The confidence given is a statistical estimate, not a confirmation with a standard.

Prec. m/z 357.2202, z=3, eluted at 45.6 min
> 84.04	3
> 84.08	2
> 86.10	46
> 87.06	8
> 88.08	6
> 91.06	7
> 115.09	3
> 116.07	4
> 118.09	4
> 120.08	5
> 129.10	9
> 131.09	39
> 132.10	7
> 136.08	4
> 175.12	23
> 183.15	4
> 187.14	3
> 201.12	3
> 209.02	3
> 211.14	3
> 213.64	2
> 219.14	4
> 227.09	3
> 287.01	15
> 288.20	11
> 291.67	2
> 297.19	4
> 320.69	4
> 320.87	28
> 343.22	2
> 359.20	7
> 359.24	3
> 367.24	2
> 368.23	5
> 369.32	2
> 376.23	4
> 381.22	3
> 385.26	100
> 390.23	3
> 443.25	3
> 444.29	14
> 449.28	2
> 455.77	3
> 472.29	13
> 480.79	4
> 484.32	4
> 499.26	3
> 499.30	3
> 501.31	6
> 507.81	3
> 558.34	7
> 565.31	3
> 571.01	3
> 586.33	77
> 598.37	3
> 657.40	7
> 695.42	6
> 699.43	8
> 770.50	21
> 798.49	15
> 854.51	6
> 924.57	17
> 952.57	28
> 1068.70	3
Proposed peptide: TRTINVPLR, secure
Monoisotopic mass: 1068.6404 Da; Share of listed intensity explained: 50%; Backbone bonds with an ion: 6 of 8; Order taken from the database: T1-T3
Ion assignments: {"175.12": "y1", "288.20": "y2", "385.26": "y3", "484.32": "y4", "598.37": "y5", "359.20": "b3", "472.29": "b4", "586.33": "b5", "367.24": "y3-H2O", "368.23": "y3-NH3", "444.29": "a4", "558.34": "a5", "183.15": "int PL-CO", "211.14": "int PL", "86.10": "imm. L/I", "87.06": "imm. N"}

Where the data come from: Sampled organism(s): Homo sapiens. Sample conditions: material: lung tumor tissue; clinical group: non-small cell lung carcinoma; extract: MHC class I immunoprecipitation (W6/32), eluted peptides. The peptides under study were measured in the absence of a protease digestion step. These spectra were measured on orbitrap.